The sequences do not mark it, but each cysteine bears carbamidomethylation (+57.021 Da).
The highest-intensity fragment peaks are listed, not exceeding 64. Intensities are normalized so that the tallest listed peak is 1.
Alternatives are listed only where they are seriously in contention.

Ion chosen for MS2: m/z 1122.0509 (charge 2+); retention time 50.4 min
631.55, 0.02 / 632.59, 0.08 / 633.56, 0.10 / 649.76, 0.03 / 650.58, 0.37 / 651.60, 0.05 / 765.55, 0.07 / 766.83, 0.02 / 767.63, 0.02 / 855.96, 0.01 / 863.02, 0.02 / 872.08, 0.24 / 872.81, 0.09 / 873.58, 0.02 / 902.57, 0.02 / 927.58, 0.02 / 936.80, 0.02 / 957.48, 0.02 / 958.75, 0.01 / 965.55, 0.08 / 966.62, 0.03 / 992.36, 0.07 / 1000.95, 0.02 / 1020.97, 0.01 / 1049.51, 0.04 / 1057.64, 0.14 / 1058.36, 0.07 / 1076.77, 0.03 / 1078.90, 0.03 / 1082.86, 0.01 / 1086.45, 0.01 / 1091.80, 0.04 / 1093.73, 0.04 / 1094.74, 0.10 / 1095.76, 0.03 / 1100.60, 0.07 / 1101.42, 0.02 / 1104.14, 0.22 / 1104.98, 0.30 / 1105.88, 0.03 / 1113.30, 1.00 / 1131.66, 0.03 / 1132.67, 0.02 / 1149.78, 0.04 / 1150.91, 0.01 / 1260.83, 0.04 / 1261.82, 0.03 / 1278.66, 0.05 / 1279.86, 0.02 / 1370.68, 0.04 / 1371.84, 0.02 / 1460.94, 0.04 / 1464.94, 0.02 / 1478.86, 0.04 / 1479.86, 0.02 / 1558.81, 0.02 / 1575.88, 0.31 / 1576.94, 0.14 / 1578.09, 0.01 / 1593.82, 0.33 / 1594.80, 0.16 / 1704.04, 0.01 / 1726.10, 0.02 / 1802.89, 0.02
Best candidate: ENQEPLR(+6.02)FEEAEDQVLER(+6.02) 99%
Chemical formula: C82[13C]12H147N27O36; Mass error: -1.4 ppm; Explained intensity: 71%; Bond coverage: 7 of 17; Species: Mus musculus
Fragment assignments:
632.59	y5-H2O
633.56	y5-NH3
650.58	y5
651.60	y5 M+1
765.55	y6
872.08	y14^2+
965.55	y8
966.62	y8 M+1
1057.64	y17^2+
1076.77	y9-H2O
1094.74	y9
1095.76	y9 M+1
1113.30	p-H2O^2+
1131.66	b9-H2O
1149.78	b9
1150.91	b9 M+1
1260.83	b10-H2O
1278.66	b10
1279.86	b10 M+1
1370.68	y11
1371.84	y11 M+1
1460.94	b12-H2O
1478.86	b12
1479.86	b12 M+1
1575.88	b13-H2O
1576.94	b13-H2O M+1
1593.82	b13
1594.80	b13 M+1
1802.89	b15-H2O

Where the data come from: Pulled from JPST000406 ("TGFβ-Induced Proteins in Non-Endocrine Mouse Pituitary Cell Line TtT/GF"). Sample species: Mus musculus. Experimental condition: strain: TtT/GF; material: cultured cells; silac mix: vehicle (light) and TGFβ (heavy); fraction: fraction 2. Digest: trypsin. Instrument | LTQ Orbitrap. Fragment m/z values are accurate only to about 0.5.